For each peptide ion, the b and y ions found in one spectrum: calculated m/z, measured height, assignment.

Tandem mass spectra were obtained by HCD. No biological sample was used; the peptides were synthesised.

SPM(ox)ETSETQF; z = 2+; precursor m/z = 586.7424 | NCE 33
166.086 | 100.0 y1
185.092 | 12.5 b2
294.145 | 10.1 y2
332.127 | 6.0 b3
461.170 | 37.2 b4
562.218 | 43.8 b5
649.250 | 25.4 b6
778.292 | 38.5 b7

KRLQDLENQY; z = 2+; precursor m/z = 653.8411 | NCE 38
182.081 | 17.5 y1
285.203 | 11.9 b2
310.140 | 5.6 y2
321.190 | 17.3 b5 2+
377.732 | 5.9 b6 2+
398.287 | 3.6 b3
424.183 | 1.7 y3
442.253 | 15.3 b7 2+
499.275 | 20.1 b8 2+
526.346 | 19.7 b4
563.304 | 3.1 b9 2+
641.373 | 100.0 b5
754.457 | 30.7 b6
883.500 | 69.6 b7
997.543 | 47.9 b8
1125.601 | 5.1 b9
1178.580 | 1.0 y9

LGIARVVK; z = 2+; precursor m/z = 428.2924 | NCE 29
147.113 | 23.0 y1
171.113 | 12.3 b2
246.181 | 4.4 y2
256.171 | 1.2 b5 2+
284.197 | 2.7 b3
286.698 | 0.3 y5 2+
305.705 | 2.6 b6 2+
343.240 | 15.9 y6 2+
345.250 | 0.9 y3
355.234 | 0.8 b4
355.240 | 0.8 b7 2+
371.750 | 24.1 y7 2+
501.351 | 5.3 y4
511.335 | 7.3 b5
572.388 | 41.1 y5
610.404 | 15.8 b6
685.472 | 26.0 y6
709.472 | 24.4 b7
742.493 | 100.0 y7